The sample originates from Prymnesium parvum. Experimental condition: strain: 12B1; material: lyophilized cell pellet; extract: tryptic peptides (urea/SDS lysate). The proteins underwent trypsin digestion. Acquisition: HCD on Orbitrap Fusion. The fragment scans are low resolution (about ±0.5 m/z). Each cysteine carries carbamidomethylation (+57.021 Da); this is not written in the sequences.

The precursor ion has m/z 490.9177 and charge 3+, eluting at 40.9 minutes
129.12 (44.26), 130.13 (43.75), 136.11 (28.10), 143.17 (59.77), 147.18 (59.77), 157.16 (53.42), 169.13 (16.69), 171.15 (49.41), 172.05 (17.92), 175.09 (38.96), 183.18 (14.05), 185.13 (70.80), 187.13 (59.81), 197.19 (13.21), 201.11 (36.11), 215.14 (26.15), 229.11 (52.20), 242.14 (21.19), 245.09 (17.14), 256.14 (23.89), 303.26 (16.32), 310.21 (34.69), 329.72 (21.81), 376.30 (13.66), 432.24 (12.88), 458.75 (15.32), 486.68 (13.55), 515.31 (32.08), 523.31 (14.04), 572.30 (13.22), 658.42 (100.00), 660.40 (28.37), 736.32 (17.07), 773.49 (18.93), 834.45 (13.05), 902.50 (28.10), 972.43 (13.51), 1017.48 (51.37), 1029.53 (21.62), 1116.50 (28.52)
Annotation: 175.09 (y1), 303.26 (y2), 432.24 (y3), 658.42 (y5), 329.72 (y5^2+), 773.49 (y6), 902.50 (y7), 1017.48 (y8), 1116.50 (y9), 185.13 (b2), 256.14 (b3), 157.16 (a2 or y1-H2O)
Ranking:
  LAAVVDEDPEEKR - 0.99
PTMs: none | Formula: C62H103N17O24 | Theoretical neutral mass: 1469.7362 Da | Precursor error: -3.3 ppm | Share of listed intensity explained: 37% | Cleavages seen: 10 of 12 | Organism: Prymnesium parvum | Order not shown by the fragments: L1-A2, P9-E10